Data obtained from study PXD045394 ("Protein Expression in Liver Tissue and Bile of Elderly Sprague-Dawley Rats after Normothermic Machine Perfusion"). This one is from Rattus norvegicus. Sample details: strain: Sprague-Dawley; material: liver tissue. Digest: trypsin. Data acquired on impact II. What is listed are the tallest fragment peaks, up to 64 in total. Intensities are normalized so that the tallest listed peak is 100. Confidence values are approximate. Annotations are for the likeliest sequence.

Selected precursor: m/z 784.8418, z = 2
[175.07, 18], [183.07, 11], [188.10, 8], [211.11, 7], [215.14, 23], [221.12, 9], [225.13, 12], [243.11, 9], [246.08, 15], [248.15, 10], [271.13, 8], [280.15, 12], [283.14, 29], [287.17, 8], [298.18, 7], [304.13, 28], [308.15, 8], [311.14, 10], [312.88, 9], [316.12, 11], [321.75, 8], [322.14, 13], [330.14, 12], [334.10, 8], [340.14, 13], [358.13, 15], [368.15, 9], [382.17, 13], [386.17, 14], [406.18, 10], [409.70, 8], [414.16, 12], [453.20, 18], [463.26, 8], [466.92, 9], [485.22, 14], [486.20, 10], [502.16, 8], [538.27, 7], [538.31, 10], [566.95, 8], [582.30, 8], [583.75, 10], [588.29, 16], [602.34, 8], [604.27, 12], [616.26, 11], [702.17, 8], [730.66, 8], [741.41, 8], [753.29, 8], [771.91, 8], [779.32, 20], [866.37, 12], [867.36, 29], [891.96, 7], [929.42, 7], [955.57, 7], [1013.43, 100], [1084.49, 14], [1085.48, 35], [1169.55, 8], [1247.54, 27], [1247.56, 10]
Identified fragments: y3 (453.20) | y6 (866.37) | y7 (1013.43) | y8 (1084.49) | y9 (1247.54) | b2 (175.07) | b3 (322.14) | b3-H2O (304.13)
Best candidate: SSFYAFSYYYDR
Estimated probability: 90%
Molecular formula: C76H93N15O22
Monoisotopic mass: 1567.6620 Da
Mass error: +4.5 ppm
Intensity explained: 27%
Backbone bonds with an ion: 6 of 11
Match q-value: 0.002
Protein match: Ectonucleoside triphosphate diphosphohydrolase 5 (Entpd5, Q6P6S9)
Residues: 323-334
Organism: Rattus norvegicus
Residues the ladder does not order: S7-Y9, Y10-R12